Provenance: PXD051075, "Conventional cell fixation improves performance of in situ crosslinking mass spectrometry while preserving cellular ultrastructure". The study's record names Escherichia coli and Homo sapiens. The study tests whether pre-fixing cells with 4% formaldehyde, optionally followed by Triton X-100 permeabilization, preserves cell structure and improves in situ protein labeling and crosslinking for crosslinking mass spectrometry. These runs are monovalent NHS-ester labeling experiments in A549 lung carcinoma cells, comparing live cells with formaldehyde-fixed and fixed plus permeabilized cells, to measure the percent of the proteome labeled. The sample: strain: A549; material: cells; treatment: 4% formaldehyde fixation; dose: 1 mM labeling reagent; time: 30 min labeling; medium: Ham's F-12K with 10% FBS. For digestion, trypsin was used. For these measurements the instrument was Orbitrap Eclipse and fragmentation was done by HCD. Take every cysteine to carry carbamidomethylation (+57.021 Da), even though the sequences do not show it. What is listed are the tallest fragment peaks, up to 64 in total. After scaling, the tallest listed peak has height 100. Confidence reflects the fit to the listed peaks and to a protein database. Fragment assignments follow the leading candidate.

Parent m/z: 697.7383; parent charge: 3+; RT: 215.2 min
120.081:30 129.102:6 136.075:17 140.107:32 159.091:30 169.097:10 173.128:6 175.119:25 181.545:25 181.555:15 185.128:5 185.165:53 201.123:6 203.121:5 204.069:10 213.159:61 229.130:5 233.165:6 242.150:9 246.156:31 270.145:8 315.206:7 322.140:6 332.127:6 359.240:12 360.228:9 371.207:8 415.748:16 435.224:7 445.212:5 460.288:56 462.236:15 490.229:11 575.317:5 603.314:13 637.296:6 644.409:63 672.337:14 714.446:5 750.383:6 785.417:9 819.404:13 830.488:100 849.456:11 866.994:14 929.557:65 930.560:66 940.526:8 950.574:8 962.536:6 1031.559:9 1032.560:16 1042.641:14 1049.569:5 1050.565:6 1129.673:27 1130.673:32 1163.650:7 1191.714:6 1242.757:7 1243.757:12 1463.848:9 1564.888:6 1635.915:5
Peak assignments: y(1) = 175.12 | y(2) = 246.16 | y(3) = 359.24 | y(4) = 460.29 | y(5) = 644.41 | y(6) = 830.49 | y(6)++ = 415.75 | y(7) = 929.56 | y(8) = 1042.64 | y(9) = 1129.67 | y(10) = 1242.76 | b(2) = 213.16 | b(3) = 360.23 | b(8) = 849.46 | b(9) = 962.54 | b(10) = 1049.57 | b(15)++ = 866.99 | y(2)-NH3 = 229.13 | b(10)-H2O = 1031.56 | a(2) = 185.17 | internal PA = 169.10 | internal LS-CO = 173.13 | internal LA = 185.13 | internal LS = 201.12 | internal PAT = 270.15 | internal TGY = 322.14 | internal WK(prop) = 371.21 | internal TGYL = 435.22 | internal PATGY = 490.23 | internal PATGYL = 603.31 | immonium F = 120.08 | immonium Y = 136.08 | immonium W = 159.09 | y(7) 13C = 930.56 | b(10) 13C = 1050.57 | y(9) 13C = 1130.67
Shortlist:
#1 VLFPATGYLSIVWK(prop)TLAR	90%
Modified residues: propionylation on K14
Mass error: +0.1 ppm
Bonds covered: 12 of 17
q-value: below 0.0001
Protein's organism: Homo sapiens
Residues the ladder does not order: V1-L2, P4-Y8